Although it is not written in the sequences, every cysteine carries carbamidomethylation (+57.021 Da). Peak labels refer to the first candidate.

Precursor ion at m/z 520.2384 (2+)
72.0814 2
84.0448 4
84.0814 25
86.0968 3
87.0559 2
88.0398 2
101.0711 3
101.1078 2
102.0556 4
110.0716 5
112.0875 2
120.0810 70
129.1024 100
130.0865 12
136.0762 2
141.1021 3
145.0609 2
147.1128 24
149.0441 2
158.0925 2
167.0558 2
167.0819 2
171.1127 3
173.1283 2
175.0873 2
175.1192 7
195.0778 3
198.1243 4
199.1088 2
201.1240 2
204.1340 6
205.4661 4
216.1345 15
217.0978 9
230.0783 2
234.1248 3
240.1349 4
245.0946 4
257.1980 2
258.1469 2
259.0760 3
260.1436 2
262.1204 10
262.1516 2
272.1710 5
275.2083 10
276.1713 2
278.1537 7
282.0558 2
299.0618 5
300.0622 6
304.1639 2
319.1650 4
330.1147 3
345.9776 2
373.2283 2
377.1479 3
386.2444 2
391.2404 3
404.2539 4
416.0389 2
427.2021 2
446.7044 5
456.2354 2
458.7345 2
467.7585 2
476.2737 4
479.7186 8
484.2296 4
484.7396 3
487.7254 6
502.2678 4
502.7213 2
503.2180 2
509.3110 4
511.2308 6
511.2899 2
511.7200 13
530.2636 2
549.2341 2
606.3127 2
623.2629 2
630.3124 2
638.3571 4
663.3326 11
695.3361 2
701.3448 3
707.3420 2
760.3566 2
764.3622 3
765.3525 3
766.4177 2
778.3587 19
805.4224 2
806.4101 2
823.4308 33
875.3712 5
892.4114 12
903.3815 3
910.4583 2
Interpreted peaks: 147.1128 -> y1 +K | 275.2083 -> y2 +K | 404.2539 -> y3 +E | 260.1436 -> y4++ +D | 606.3127 -> y5 +S | 663.3326 -> y6 +G | 778.3587 -> y7 +D | 892.4114 -> y8 +N | 446.7044 -> y8++ | 262.1204 -> b2 +FN | 377.1479 -> b3 +D | 129.1024 -> y1-H2O | 130.0865 -> y1-NH3 | 257.1980 -> y2-H2O | 386.2444 -> y3-H2O | 760.3566 -> y7-H2O | 875.3712 -> y8-NH3 | 245.0946 -> b2-NH3 | 234.1248 -> a2 | 511.2308 -> precursor-H2O++ | 511.7200 -> precursor-NH3++ | 84.0448 -> imm(E-H2O) | 84.0814 -> imm(K-NH3) | 87.0559 -> imm(N) | 88.0398 -> imm(D) | 101.1078 -> imm(K) | 102.0556 -> imm(E) | 120.0810 -> imm(F)
Peptide matches:
* FNDGSDEKK	confident
Chemical formula: C43H66N12O18
Calculated monoisotopic mass: 1038.4618 Da
Mass error: +0.4 ppm
Share of listed intensity explained: 58%
Bonds covered: 8 of 8
Organism: Homo sapiens

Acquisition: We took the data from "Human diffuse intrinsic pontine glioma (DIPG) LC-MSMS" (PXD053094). This one is from Homo sapiens. Sample conditions: material: anti-Flag immunoprecipitate from whole-cell lysate; extract: Flag affinity pull-down, SDS-PAGE gel bands. Proteolysis was carried out with trypsin. Note that the data were acquired on Q Exactive HF with HCD fragmentation.